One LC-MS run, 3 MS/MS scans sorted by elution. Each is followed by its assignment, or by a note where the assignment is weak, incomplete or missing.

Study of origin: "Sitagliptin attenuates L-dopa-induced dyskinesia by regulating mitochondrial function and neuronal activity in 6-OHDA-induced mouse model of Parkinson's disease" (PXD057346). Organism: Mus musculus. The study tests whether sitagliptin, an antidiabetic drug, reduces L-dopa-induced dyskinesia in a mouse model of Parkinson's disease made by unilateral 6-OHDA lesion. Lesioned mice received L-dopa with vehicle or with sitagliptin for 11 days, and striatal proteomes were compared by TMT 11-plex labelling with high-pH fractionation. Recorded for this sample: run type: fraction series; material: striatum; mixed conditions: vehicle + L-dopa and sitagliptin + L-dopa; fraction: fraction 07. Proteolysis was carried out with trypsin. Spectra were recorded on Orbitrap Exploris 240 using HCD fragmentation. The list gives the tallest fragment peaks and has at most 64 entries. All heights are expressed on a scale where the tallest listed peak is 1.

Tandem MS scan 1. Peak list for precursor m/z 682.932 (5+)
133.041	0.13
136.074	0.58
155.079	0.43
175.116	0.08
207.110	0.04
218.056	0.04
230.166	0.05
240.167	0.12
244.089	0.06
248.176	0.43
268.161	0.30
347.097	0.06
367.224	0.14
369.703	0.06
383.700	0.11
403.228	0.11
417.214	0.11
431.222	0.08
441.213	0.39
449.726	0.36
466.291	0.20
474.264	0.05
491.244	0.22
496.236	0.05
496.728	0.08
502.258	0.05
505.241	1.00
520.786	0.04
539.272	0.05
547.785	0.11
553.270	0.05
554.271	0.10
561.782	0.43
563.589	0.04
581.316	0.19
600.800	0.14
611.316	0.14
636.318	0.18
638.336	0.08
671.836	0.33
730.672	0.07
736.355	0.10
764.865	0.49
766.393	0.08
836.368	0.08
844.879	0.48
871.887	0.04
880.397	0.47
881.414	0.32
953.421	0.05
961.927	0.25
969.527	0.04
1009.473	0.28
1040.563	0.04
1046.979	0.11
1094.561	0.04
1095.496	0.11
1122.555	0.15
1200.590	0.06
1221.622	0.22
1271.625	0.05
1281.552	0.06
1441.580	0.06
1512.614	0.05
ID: none found

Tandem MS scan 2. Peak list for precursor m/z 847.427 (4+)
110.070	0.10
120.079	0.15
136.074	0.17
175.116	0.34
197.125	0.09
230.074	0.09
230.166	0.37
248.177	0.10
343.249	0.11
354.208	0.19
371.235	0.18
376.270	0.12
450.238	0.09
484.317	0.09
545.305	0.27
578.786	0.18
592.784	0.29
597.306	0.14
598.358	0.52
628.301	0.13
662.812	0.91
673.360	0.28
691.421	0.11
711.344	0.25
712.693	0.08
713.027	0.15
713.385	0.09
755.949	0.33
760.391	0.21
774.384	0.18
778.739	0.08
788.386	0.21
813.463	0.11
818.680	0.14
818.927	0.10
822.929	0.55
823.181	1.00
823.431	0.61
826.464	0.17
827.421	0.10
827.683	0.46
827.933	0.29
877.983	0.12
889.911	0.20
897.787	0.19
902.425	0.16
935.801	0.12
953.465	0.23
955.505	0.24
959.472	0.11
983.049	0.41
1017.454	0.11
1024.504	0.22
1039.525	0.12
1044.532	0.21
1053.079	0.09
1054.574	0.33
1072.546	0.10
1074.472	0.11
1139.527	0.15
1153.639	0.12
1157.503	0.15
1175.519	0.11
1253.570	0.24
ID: no reliable match

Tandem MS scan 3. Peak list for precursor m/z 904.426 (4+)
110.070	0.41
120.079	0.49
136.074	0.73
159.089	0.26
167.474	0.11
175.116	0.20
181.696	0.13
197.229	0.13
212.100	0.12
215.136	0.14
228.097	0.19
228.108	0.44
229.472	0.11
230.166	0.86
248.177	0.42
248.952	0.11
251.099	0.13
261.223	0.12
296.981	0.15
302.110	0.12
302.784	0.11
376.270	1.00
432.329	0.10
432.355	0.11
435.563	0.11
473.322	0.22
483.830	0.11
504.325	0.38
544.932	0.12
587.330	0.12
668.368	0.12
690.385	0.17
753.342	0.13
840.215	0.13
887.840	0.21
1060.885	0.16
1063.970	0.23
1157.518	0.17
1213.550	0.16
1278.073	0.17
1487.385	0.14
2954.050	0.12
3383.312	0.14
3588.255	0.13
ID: no peptide assigned